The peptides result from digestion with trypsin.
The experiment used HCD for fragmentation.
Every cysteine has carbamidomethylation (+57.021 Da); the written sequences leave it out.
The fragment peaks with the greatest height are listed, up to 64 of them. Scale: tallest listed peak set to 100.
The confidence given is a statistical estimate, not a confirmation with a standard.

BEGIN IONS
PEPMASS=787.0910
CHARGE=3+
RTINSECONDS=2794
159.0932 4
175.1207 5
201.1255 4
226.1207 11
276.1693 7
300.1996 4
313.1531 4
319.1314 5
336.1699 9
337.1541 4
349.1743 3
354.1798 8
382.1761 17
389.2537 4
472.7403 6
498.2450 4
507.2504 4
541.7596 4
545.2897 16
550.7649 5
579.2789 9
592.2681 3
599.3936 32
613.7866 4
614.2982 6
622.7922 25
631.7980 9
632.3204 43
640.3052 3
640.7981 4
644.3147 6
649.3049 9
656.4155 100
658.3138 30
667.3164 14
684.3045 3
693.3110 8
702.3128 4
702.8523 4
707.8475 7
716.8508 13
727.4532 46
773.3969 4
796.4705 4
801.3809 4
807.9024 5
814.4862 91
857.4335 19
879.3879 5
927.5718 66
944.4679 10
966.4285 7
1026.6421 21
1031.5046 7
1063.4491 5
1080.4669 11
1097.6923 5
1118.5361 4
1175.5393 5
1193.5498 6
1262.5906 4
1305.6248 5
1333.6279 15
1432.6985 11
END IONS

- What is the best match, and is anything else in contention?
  {"RTTWSPQSSSGSAVLSAGPIITR": "high"}

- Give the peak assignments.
  656.4155 -> y6, 814.4862 -> y8, 927.5718 -> y9, 727.4532 -> y7, 632.3204 -> b5, 599.3936 -> y5, 658.3138 -> b13-H2O 2+, 622.7922 -> b12-H2O 2+, 1026.6421 -> y10, 857.4335 -> b7, 545.2897 -> b4, 1333.6279 -> b13, 667.3164 -> b13 2+, 716.8508 -> b14 2+, 1432.6985 -> b14, 226.1207 -> int PQ, 944.4679 -> b8, 579.2789 -> b11-H2O 2+, 631.7980 -> b12 2+, 707.8475 -> b14-H2O 2+, 1031.5046 -> b9, 276.1693 -> y2, 472.7403 -> b8 2+, 175.1207 -> y1, 550.7649 -> b10-H2O 2+, 807.9024 -> b16-H2O 2+, 1305.6248 -> a13, 313.1531 -> int SPQ, 389.2537 -> y3, 1118.5361 -> b10, 300.1996 -> y5 2+, 773.3969 -> b15 2+, 507.2504 -> b9-H2O 2+, 1262.5906 -> b12, 201.1255 -> int LS, 159.0932 -> imm. W, 796.4705 -> y8-H2O

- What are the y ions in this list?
  y1, y2, y3, y5, y6, y7, y8, y9 and y10.